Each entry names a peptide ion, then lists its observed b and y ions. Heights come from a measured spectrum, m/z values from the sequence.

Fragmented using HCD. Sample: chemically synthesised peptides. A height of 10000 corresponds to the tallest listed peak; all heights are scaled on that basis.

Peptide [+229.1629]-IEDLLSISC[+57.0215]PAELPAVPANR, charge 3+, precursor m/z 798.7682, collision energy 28
175.1190 <204> [y(1)] 362.7086 <1122> [y(7)^2+] 419.2507 <204> [y(8)^2+] 457.2518 <5000> [y(4)] 556.3202 <306> [y(5)]
567.8170 <1122> [y(11)^2+] 587.3238 <204> [b(3)] 627.3573 <306> [y(6)] 647.8323 <408> [y(12)^2+] 700.4079 <816> [b(4)]
724.4100 <10000> [y(7)] 813.4919 <2041> [b(5)] 837.4941 <1531> [y(8)] 900.5240 <1632> [b(6)] 966.5367 <816> [y(9)]
1013.6080 <1327> [b(7)] 1037.5739 <306> [y(10)] 1100.6400 <1224> [b(8)] 1134.6266 <2959> [y(11)] 1260.6707 <1938> [b(9)]
1294.6572 <204> [y(12)] 1381.6892 <306> [y(13)] 1557.8032 <306> [b(12)] 1670.8872 <306> [b(13)]

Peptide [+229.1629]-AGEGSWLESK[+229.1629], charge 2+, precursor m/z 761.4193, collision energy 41
301.2073 <6499> [b(1)] 358.2288 <4099> [b(2)] 376.2757 <5098> [y(1)] 463.3078 <9199> [y(2)] 487.2714 <7002> [b(3)]
544.2928 <4700> [b(4)] 592.3503 <5200> [y(3)] 631.3249 <10000> [b(5)] 705.4344 <3601> [y(4)] 817.4042 <6099> [b(6)]
891.5137 <1400> [y(5)] 930.4882 <3101> [b(7)] 978.5458 <600> [y(6)] 1035.5673 <1400> [y(7)] 1059.5309 <2200> [b(8)]
1146.5629 <700> [b(9)] 1164.6099 <900> [y(8)] 1221.6312 <1000> [y(9)]

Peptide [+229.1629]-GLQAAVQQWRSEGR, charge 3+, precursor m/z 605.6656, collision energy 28
232.1404 <10000> [y(2)] 670.4086 <2001> [b(5)] 792.4282 <8004> [b(12)^2+]